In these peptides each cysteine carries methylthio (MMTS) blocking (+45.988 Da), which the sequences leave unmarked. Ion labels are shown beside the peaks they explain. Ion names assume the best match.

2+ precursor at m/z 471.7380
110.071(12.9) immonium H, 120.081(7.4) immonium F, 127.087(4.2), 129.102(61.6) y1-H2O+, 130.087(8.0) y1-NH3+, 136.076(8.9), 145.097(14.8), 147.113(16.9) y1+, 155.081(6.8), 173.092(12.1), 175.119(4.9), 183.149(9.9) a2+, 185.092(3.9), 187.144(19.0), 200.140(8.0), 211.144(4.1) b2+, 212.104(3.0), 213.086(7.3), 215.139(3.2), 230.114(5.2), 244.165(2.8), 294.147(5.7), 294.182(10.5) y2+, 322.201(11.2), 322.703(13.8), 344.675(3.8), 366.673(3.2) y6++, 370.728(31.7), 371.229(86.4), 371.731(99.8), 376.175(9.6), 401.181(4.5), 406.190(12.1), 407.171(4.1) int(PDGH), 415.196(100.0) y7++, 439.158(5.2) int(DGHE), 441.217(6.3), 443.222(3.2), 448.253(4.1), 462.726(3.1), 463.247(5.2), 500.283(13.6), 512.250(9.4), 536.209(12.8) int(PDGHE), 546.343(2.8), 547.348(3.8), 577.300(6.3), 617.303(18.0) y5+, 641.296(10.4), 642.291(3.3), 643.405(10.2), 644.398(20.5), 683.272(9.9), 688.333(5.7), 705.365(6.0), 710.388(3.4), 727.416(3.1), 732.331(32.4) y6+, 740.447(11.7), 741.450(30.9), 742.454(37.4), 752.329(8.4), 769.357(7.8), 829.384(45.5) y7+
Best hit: LPDGHEFK (0.98)
Modifications: none; Calculated monoisotopic mass: 941.4607 Da; Error: +0.8 ppm; Matched intensity: 37%; Bonds covered: 5 of 7; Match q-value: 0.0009; Species: Rattus norvegicus; Order taken from the database: G4-E6
Looks chimeric with: ATQEAFM[+15.9949]K/2 at m/z 471.23, with b2+ 173.092, y2+ 294.147, y3+ 441.217, y4+ 512.250, y5+ 641.296, y6+ 769.357

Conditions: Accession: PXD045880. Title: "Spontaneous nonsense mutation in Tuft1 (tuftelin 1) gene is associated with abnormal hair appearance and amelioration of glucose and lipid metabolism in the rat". The biological material was derived from Rattus norvegicus. Conditions of this sample: strain: BXH6 recombinant inbred; material: liver; genotype: Tuft1 nonsense mutant. The digest was prepared with trypsin. Instrument used: Orbitrap Exploris 480. Fragmentation used: HCD.